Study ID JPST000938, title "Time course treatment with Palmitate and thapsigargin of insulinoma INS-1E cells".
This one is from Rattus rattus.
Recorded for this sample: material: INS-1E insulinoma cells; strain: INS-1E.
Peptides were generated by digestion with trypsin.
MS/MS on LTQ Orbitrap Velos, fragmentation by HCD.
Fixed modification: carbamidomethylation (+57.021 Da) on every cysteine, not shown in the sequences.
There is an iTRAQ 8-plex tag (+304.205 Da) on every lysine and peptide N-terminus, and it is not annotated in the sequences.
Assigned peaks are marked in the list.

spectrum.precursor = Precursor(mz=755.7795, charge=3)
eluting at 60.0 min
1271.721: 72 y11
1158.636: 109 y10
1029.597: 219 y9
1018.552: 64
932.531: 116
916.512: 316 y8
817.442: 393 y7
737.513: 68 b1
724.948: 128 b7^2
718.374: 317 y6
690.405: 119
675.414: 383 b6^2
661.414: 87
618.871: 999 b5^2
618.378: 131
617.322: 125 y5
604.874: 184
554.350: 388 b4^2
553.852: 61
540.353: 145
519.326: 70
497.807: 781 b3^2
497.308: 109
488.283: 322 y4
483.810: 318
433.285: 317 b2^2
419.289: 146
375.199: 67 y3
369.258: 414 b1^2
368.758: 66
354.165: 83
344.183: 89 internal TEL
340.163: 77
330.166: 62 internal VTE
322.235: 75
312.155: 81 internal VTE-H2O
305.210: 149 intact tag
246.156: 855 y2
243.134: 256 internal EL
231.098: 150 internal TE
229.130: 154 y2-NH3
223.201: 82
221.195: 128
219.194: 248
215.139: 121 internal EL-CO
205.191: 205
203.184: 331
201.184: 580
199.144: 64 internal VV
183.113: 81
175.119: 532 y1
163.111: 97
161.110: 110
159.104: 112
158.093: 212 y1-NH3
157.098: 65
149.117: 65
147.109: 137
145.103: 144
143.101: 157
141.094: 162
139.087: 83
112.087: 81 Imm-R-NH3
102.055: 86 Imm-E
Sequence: KQELELVVTELEAR - 99%
PTMs: only the fixed ones; Precursor mass error: -1.5 ppm; From protein: Myosin heavy chain 14 (Myh14, A0A8I6A9A3); Protein positions: 979-992